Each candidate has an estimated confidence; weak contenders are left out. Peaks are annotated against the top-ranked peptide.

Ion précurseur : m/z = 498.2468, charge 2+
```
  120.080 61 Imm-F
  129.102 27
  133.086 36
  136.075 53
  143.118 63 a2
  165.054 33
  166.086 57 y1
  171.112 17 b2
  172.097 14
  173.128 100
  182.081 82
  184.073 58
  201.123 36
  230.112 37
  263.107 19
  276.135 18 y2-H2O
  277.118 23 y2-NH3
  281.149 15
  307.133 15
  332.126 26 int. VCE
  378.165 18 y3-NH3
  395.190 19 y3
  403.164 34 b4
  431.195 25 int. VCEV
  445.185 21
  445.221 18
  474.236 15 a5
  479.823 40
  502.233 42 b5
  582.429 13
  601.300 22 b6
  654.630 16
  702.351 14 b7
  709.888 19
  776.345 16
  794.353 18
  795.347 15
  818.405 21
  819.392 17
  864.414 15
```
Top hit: AVCEVVTQF
Match probability: 0.99
Alternatives: -
Modifications: none
Chemical formula: C44H70N10O14S
Calculated monoisotopic mass: 994.4794 Da
Matched intensity: 38%
Organism: Homo sapiens

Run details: Origin (species): Homo sapiens. Sample conditions: strain: CAMA-1; material: cell line; health: breast adenocarcinoma (HR+); treatment: abemaciclib. No protease was used to prepare these peptides. Source instrument: LTQ FT.